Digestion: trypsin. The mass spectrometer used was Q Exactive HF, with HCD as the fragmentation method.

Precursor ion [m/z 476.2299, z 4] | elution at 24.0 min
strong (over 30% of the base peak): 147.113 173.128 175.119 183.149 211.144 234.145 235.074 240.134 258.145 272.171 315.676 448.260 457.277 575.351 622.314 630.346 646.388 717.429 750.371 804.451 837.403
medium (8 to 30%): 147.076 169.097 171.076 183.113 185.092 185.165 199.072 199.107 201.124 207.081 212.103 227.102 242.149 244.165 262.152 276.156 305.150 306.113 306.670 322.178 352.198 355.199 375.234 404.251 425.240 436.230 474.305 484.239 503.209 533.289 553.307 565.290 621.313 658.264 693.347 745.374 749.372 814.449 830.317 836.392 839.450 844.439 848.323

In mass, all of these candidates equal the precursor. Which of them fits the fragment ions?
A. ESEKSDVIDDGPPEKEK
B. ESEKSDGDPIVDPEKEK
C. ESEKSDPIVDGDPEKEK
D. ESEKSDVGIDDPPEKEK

B, sequence ESEKSDGDPIVDPEKEK.

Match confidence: 99%
Peak annotations: 147.113 (y1) | 276.156 (y2) | 404.251 (y3) | 533.289 (y4) | 630.346 (y5) | 315.676 (y5^2) | 745.374 (y6) | 844.439 (y7) | 352.198 (y9^3) | 848.323 (b8) | 258.145 (y2-18) | 306.670 (y5-18^2) | 199.072 (b2-18) | 658.264 (b6-18) | 830.317 (b8-18) | 355.199 (int PEK) | 425.240 (int DPIV) | 484.239 (int PEKE)